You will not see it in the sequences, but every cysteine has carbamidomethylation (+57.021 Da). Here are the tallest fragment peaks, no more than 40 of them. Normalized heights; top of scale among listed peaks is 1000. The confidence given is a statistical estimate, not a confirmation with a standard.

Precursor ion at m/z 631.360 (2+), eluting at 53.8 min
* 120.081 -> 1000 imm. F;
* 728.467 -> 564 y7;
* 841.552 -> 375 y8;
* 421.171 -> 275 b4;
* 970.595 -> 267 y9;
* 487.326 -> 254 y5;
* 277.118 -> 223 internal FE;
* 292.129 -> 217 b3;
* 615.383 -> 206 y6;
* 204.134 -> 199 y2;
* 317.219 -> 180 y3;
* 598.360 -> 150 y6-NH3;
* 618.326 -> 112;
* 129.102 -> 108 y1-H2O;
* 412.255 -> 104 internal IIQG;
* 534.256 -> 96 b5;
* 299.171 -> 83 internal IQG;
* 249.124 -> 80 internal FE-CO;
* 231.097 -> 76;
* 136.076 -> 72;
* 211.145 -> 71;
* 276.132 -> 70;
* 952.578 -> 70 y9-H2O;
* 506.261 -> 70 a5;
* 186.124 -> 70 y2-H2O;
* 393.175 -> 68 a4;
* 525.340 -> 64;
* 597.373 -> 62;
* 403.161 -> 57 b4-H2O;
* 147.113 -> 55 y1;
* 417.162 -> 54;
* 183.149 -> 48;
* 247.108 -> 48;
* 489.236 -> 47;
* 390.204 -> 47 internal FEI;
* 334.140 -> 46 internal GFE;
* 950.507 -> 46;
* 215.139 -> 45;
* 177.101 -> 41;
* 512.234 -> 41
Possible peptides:
* SGFEIIQGLLGK, probability 0.99
Modified residues: none; Elemental formula: C58H96N14O17; Explained intensity: 84%; Bonds covered: 8 of 11; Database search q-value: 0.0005; Source protein: Phenylalanine--tRNA ligase beta subunit (FRS1, P15624); Residues: 499-510; Observed mass: 1260.705 Da; Termini: one end was not made by the enzyme; Order taken from the database: S1-F3, G8-L9

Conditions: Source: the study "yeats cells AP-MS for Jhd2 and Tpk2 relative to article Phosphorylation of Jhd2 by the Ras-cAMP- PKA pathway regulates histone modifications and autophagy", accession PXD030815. Species sampled: Saccharomyces cerevisiae. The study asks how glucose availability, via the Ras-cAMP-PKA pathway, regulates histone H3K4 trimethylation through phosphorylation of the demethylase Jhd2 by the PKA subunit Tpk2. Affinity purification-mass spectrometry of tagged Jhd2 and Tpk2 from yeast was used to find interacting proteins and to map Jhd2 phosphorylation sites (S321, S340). Recorded for this sample: material: affinity-purified protein complexes from cell lysate; medium: YPD rich medium; time: grown to OD600 1.0; extract: anti-FLAG or IgG bead affinity purification, on-bead trypsin digest. Digestion enzyme: trypsin. Spectra were recorded on Q Exactive HF using HCD fragmentation.